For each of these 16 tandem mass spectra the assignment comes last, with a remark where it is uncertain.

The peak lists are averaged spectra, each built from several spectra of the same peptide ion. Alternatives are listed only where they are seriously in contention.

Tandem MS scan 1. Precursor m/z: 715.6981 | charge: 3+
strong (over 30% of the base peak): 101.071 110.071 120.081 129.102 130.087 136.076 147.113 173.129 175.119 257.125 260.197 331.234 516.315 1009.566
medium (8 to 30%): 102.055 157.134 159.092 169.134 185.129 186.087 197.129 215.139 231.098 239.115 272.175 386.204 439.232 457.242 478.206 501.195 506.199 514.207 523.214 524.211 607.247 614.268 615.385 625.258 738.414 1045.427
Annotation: {"147.11": "y1", "260.20": "y2", "331.23": "y3", "516.32": "y5", "615.39": "y6", "524.21": "b4", "625.26": "b5", "1045.43": "b9", "523.21": "b9²⁺", "129.10": "y1-H2O", "130.09": "y1-NH3", "506.20": "b4-H2O", "607.25": "b5-H2O", "514.21": "b9-H2O²⁺", "614.27": "b11-H2O²⁺", "102.06": "a1", "231.10": "a2", "157.13": "int AL-CO", "169.13": "int PV-CO", "185.13": "int AL", "186.09": "int GQ", "197.13": "int PV", "215.14": "int LT", "239.12": "int HT", "257.13": "int GQA", "386.20": "int TVGQ", "101.07": "immonium Q", "110.07": "immonium H"}
Suggested sequence: EEQHTPVSDISALTVGQALK plus a sodium ion in place of a proton (+21.982 Da), site not determined - good

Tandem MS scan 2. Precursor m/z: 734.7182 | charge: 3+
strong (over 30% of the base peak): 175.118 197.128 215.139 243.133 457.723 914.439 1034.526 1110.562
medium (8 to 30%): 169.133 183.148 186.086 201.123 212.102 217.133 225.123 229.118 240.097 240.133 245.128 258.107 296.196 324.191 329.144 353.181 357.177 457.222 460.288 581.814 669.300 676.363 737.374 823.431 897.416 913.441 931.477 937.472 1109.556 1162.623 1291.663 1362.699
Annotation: {"175.12": "y1", "460.29": "y4", "676.36": "y6", "823.43": "y7", "937.47": "y8", "1034.53": "y9", "1162.62": "y10", "581.81": "y10²⁺", "1291.66": "y11", "1362.70": "y12", "243.13": "b2", "737.37": "y13-NH3²⁺", "225.12": "b2-H2O", "324.19": "b3-H2O", "215.14": "a2", "201.12": "int VE-CO", "212.10": "int PN", "229.12": "int VE", "240.10": "int EQ-H2O", "258.11": "int EQ", "329.14": "int QAE", "357.18": "int VEQ"}
Suggested sequence: ELVEQIQAEKPNFSEATIR - firm
Mods: none
Bond coverage: 10 of 18

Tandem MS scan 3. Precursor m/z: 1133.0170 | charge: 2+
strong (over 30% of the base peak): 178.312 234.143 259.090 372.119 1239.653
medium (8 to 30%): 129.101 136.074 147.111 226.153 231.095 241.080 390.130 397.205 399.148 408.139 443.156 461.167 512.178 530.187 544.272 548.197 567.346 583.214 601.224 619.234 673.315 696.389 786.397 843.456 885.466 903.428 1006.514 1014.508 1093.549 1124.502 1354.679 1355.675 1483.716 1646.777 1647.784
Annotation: {"147.11": "y1", "234.14": "y2", "397.21": "y3", "544.27": "y4", "673.32": "y5", "786.40": "y6", "885.47": "y7", "1014.51": "y8", "1239.65": "y10", "1354.68": "y11", "1483.72": "y12", "1646.78": "y13", "259.09": "b2", "390.13": "b3", "461.17": "b4", "548.20": "b5", "619.23": "b6", "129.10": "y1-H2O", "241.08": "b2-H2O", "372.12": "b3-H2O", "443.16": "b4-H2O", "530.19": "b5-H2O", "601.22": "b6-H2O", "231.10": "a2", "1124.50": "precursor-NH3²⁺", "226.15": "int PK", "408.14": "int YED", "567.35": "int PKEVI", "696.39": "int PKEVIE", "136.07": "immonium Y", "1355.68": "y11 iso1", "1647.78": "y13 iso1"}
Suggested sequence: EEMASAYEDPKEVIEFYSK - firm
Mods: none
Bond coverage: 16 of 18

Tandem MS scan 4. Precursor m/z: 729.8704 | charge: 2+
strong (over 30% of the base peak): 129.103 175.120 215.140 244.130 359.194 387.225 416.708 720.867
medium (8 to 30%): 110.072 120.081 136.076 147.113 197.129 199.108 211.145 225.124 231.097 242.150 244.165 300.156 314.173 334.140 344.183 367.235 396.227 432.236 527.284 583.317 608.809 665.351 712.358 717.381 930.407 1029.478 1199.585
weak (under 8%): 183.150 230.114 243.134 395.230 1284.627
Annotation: {"175.12": "y1", "432.24": "y3", "717.38": "y5", "416.71": "y6²⁺", "608.81": "y10²⁺", "665.35": "y11²⁺", "243.13": "b2", "300.16": "b3", "1284.63": "b11", "930.41": "y7-NH3", "1029.48": "y8-NH3", "1199.59": "y10-NH3", "225.12": "b2-H2O", "395.23": "b4-H2O", "215.14": "a2", "720.87": "precursor-H2O²⁺"}
Suggested sequence: ELGLVDDERWAR - firm
Mods: none
Bond coverage: 7 of 11

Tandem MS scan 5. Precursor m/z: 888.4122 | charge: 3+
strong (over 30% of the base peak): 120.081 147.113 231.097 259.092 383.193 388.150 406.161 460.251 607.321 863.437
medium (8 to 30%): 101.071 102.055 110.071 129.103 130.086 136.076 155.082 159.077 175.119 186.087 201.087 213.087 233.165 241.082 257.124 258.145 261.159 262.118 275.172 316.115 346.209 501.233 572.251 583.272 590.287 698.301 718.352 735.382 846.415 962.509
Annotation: {"147.11": "y1", "275.17": "y2", "346.21": "y3", "460.25": "y4", "607.32": "y5", "735.38": "y6", "863.44": "y7", "962.51": "y8", "259.09": "b2", "406.16": "b3", "590.29": "b5", "129.10": "y1-H2O", "130.09": "y1-NH3", "258.15": "y2-NH3", "718.35": "y6-NH3", "846.42": "y7-NH3", "241.08": "b2-H2O", "388.15": "b3-H2O", "501.23": "b4-H2O", "102.06": "a1", "231.10": "a2", "155.08": "int PG", "186.09": "int AN", "201.09": "int AE", "233.17": "int FL-CO", "257.12": "int QQ", "261.16": "int FL", "262.12": "int FN", "316.12": "int DAE", "383.19": "int PGID", "583.27": "int PGIDAE", "101.07": "immonium Q", "120.08": "immonium F"}
Suggested sequence: EEFLADNPGIDAEDANVQQFNAQK - tentative; EEFLADNPGIDAEN[Deamidated]ANVQQFNAQK - speculative; EEFLADN[Deamidated]PGIDAENANVQQFNAQK - speculative; EEFLADNPGIDAENAN[Deamidated]VQQFNAQK - speculative

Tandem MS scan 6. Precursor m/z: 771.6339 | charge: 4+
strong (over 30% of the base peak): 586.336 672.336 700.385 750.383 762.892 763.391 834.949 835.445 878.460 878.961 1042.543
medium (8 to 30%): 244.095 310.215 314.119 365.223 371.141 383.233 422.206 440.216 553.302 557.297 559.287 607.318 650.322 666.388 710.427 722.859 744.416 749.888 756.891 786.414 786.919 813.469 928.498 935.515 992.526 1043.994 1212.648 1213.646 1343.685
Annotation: {"586.34": "y10²⁺", "700.39": "y12²⁺", "786.41": "y14²⁺", "834.95": "y15²⁺", "878.46": "y16²⁺", "992.53": "y18²⁺", "244.10": "b2", "440.22": "b4", "553.30": "b5", "666.39": "b6", "422.21": "b4-H2O", "310.22": "int PVL", "786.92": "y14²⁺ iso1", "835.45": "y15²⁺ iso1", "878.96": "y16²⁺ iso1"}
Suggested sequence: ENPVLIMGDMN[Deamidated]ISPGDLDIGIGEENRKR - good
Mods: deamidation on N11
Bond coverage: 10 of 27

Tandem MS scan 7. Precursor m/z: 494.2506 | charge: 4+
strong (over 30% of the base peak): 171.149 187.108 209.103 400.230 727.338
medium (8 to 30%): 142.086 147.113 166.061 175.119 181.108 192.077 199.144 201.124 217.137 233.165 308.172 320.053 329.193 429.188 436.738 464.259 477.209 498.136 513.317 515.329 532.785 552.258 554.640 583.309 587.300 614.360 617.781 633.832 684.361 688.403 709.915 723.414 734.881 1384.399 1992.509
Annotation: {"147.11": "y1", "688.40": "y6", "587.30": "y15³⁺", "187.11": "a2"}
Suggested sequence: DVNEAIRSH[Phospho]AIEQVGKK - tentative

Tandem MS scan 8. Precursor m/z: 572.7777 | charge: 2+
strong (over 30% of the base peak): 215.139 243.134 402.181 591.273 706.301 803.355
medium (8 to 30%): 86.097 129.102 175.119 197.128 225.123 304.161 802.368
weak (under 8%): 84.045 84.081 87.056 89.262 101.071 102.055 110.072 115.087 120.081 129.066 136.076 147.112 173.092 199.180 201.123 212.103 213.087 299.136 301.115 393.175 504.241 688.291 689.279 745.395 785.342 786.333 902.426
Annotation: {"175.12": "y1", "304.16": "y2", "504.24": "y4", "591.27": "y5", "706.30": "y6", "803.36": "y7", "402.18": "y7²⁺", "902.43": "y8", "243.13": "b2", "688.29": "y6-H2O", "689.28": "y6-NH3", "785.34": "y7-H2O", "786.33": "y7-NH3", "393.18": "y7-H2O²⁺", "225.12": "b2-H2O", "102.06": "a1", "215.14": "a2", "197.13": "int VP", "213.09": "int PN[Deamidated]", "84.05": "immonium E-H2O", "86.10": "immonium L/I"}
Suggested sequence: EIVPN[Deamidated]SAEER - firm
Mods: deamidation on N5
Bond coverage: 7 of 9

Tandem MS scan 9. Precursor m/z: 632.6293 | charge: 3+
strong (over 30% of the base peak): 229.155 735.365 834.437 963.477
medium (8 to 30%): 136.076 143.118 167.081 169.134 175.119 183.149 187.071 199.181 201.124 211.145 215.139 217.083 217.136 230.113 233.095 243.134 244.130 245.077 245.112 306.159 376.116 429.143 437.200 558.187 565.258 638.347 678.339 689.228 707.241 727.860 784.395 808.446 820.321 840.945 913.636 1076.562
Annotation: {"175.12": "y1", "306.16": "y2", "437.20": "y3", "565.26": "y4", "678.34": "y5", "735.37": "y6", "834.44": "y7", "963.48": "y8", "1076.56": "y9", "707.24": "b6", "820.32": "b7", "429.14": "b4-H2O", "558.19": "b5-H2O", "689.23": "b6-H2O", "233.10": "a2", "187.07": "int AD", "215.14": "int LE-CO", "217.08": "int DE-CO", "243.13": "int LE", "245.08": "int DE", "376.12": "int DEM"}
Suggested sequence: EMADEMILEVGLQMMR - firm
Mods: none
Bond coverage: 10 of 15

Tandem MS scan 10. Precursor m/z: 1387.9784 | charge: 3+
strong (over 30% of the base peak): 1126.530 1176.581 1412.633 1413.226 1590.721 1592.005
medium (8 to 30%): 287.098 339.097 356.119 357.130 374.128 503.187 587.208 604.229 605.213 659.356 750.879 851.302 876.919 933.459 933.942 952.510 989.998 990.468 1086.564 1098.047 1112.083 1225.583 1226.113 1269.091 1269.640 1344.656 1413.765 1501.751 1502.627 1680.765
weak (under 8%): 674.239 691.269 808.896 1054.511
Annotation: {"659.36": "y5", "1086.56": "y9", "1344.66": "y11", "750.88": "y12²⁺", "876.92": "y14²⁺", "933.46": "y15²⁺", "990.00": "y16²⁺", "1054.51": "y17²⁺", "1098.05": "y18²⁺", "1126.53": "y19²⁺", "1225.58": "y21²⁺", "1269.09": "y22²⁺", "1590.72": "y28²⁺", "287.10": "b3", "374.13": "b4", "356.12": "b4-H2O", "503.19": "b5-H2O", "604.23": "b6-H2O", "605.21": "b6-NH3", "691.27": "b7-H2O", "851.30": "b8-H2O"}
Suggested sequence: DNGSFTSC[Carbamidomethyl]LPGSDTWSVVGSEIIHDREEQVAEIWNAR - good
Mods: carbamidomethylation on C8
Bond coverage: 15 of 36

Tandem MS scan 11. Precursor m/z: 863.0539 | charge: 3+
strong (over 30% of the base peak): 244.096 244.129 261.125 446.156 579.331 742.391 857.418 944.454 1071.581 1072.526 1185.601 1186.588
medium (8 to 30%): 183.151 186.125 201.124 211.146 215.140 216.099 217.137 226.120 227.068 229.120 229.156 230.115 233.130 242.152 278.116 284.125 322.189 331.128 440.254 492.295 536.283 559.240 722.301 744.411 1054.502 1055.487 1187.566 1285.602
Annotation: {"322.19": "y2", "492.30": "y4", "579.33": "y5", "742.39": "y6", "857.42": "y7", "944.45": "y8", "1072.53": "y9", "1185.60": "y10", "244.10": "b2", "331.13": "b3", "446.16": "b4", "559.24": "b5", "722.30": "b6", "1054.50": "y9-H2O", "1055.49": "y9-NH3", "227.07": "b2-NH3", "216.10": "a2", "201.12": "int SL", "229.12": "int DI", "242.15": "int LQ", "1186.59": "y10 iso1"}
Suggested sequence: DQSDIYN[Deamidated]YDSSLLQSDYSGLFR - firm
Mods: deamidation on N7
Bond coverage: 13 of 21

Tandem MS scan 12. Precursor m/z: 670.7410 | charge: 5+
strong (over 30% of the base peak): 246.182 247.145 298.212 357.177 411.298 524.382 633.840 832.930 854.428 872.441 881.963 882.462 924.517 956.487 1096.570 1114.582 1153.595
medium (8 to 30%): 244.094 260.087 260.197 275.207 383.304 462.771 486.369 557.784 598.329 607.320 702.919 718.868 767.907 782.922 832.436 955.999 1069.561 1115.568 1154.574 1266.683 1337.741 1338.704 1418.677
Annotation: {"275.21": "y2", "924.52": "y7", "462.77": "y7²⁺", "1153.60": "y9", "1337.74": "y11", "854.43": "b8", "1096.57": "b10", "598.33": "b11²⁺", "1266.68": "b12", "633.84": "b12²⁺", "1069.56": "y18-NH3²⁺", "247.15": "b5-H2O²⁺", "298.21": "int IAL"}
Suggested sequence: E[Glu->pyro-Glu]LGTKDDLLEVAM[Oxidation]ELEN[Deamidated]IALNDPYFIEKK - fair; E[Glu->pyro-Glu]LGTKDDLLEVAM[Oxidation]ELENIALN[Deamidated]DPYFIEKK - speculative
The doubt is over which residue is modified.

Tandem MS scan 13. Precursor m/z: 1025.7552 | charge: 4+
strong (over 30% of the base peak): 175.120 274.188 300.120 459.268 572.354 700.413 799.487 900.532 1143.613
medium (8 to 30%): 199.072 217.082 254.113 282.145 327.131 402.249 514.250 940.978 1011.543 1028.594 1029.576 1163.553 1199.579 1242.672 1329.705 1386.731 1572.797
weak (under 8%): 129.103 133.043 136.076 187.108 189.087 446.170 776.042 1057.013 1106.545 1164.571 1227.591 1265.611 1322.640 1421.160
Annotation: {"175.12": "y1", "274.19": "y2", "402.25": "y3", "459.27": "y4", "572.35": "y5", "700.41": "y6", "799.49": "y7", "900.53": "y8", "1028.59": "y9", "1143.61": "y10", "1242.67": "y11", "1329.71": "y12", "1386.73": "y13", "1572.80": "y15", "217.08": "b2", "1011.54": "y9-NH3", "199.07": "b2-H2O", "300.12": "b3-H2O", "1421.16": "b29-NH3²⁺", "189.09": "a2", "187.11": "int SV", "446.17": "int C[Carbamidomethyl]AVD", "514.25": "int PTTVN[Deamidated]", "133.04": "immonium C(cam)"}
Suggested sequence: DTTPTTVN[Deamidated]GGTVHFKGEVVNAAC[Carbamidomethyl]AVDAGSVDQTVQLGQVR - fair; DTTPTTVNGGTVHFKGEVVN[Deamidated]AAC[Carbamidomethyl]AVDAGSVDQTVQLGQVR - speculative
The doubt is over which residue is modified.

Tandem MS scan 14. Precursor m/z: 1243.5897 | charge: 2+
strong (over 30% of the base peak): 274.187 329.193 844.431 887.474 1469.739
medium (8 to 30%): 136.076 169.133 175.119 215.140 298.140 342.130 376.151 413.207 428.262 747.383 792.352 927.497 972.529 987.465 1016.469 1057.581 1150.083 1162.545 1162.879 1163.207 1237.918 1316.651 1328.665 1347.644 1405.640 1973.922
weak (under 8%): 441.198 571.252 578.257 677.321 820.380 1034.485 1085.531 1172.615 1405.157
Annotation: {"175.12": "y1", "329.19": "y3", "428.26": "y4", "413.21": "b4", "1016.47": "b9", "298.14": "b3-H2O", "136.08": "immonium Y"}
Suggested sequence: DSIPVPDYEPEADGIPN[Deamidated]TFVPGR - tentative

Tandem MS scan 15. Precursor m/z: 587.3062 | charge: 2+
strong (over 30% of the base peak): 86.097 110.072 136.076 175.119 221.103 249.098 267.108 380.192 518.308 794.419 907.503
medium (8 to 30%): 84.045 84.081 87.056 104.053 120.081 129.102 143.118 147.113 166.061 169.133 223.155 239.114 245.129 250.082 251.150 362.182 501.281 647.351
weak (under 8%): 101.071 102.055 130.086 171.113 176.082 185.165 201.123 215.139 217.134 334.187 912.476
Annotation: {"175.12": "y1", "518.31": "y4", "647.35": "y5", "794.42": "y6", "907.50": "y7", "267.11": "b2", "380.19": "b3", "501.28": "y4-NH3", "249.10": "b2-H2O", "362.18": "b3-H2O", "102.06": "a1", "239.11": "a2", "217.13": "int PF-CO", "223.16": "int HI-CO", "245.13": "int PF", "251.15": "int HI", "84.05": "immonium E-H2O", "86.10": "immonium L/I", "110.07": "immonium H", "120.08": "immonium F"}
Suggested sequence: EHIFEPFVR - firm
Mods: none
Bond coverage: 5 of 8

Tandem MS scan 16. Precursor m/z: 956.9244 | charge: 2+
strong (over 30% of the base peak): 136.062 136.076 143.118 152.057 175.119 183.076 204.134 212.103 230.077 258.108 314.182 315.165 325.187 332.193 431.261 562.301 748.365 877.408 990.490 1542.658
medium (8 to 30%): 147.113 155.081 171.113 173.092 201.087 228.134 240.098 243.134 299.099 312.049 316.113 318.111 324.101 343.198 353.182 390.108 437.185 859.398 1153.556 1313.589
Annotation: {"147.11": "y1", "204.13": "y2", "332.19": "y3", "431.26": "y4", "562.30": "y5", "748.37": "y7", "877.41": "y8", "990.49": "y9", "1153.56": "y10", "1313.59": "y11", "1542.66": "y13", "201.09": "b2", "258.11": "b3", "314.18": "y3-H2O", "315.17": "y3-NH3", "859.40": "y8-H2O", "183.08": "b2-H2O", "240.10": "b3-H2O", "353.18": "b4-H2O", "173.09": "a2", "143.12": "int GI-CO", "171.11": "int GI", "228.13": "int VQ", "230.08": "int N[Deamidated]N", "243.13": "int LE", "316.11": "int EGE", "318.11": "int GEM", "324.10": "int C[Carbamidomethyl]Y", "390.11": "int N[Deamidated]NC[Carbamidomethyl]", "437.19": "int C[Carbamidomethyl]YL", "136.08": "immonium Y"}
Suggested sequence: EAGIN[Deamidated]NC[Carbamidomethyl]YLEGEMVQGK - tentative; EAGINN[Deamidated]C[Carbamidomethyl]YLEGEMVQGK - tentative
The doubt is over which residue is modified.

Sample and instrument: Sample from Escherichia coli. The spectra were recorded with HCD fragmentation.